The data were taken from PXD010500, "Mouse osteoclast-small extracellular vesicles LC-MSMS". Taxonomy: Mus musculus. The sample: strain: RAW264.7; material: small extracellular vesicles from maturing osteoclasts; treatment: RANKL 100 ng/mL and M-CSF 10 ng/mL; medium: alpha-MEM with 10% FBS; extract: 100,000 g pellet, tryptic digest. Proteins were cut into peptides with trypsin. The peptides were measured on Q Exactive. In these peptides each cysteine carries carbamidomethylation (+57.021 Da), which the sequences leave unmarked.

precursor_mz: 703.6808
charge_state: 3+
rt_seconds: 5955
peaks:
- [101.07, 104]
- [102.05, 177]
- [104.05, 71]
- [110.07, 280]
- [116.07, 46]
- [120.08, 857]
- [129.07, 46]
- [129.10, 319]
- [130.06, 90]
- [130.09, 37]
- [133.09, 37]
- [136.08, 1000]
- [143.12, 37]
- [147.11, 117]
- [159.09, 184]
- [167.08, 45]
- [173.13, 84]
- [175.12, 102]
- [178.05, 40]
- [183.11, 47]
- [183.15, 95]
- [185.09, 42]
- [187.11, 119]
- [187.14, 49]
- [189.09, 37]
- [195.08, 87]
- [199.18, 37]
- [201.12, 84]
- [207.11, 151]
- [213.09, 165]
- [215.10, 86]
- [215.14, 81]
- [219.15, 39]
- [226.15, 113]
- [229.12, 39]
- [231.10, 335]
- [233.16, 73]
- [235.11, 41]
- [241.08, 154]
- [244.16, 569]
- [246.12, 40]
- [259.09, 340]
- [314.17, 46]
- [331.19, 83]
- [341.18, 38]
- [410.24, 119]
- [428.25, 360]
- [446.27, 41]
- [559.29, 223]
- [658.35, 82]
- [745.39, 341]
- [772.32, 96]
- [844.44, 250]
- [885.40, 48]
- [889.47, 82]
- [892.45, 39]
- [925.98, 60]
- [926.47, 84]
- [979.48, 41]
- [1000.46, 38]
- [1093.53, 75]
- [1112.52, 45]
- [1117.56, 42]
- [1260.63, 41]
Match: EEYPDRILNSFSVMPSPK - 0.99
PTMs: none
Theoretical neutral mass: 2108.0248 Da
Error: -2.0 ppm
Bond coverage: 12 of 17
Source protein: Tubulin beta-1 chain (Tubb1, A2AQ07)
Order taken from the database: P4-L8
Assigned peaks:
102.05: a1
104.05: immonium M
120.08: immonium F
129.10: y1-H2O
130.09: y1-NH3
136.08: immonium Y
147.11: y1
167.08: int. PS-H2O
185.09: int. PS
187.11: int. SV
207.11: int. SF-CO
213.09: int. PD
226.15: y2-H2O
231.10: a2
235.11: int. SF
241.08: b2-H2O
244.16: y2
259.09: b2
314.17: y3-NH3
331.19: y3
410.24: y4-H2O
428.25: y4
559.29: y5
658.35: y6
745.39: y7
772.32: b6-H2O
844.44: y15 2+
885.40: b7-H2O
892.45: y8
925.98: y16 2+
979.48: y9
1093.53: y10
1112.52: b9-H2O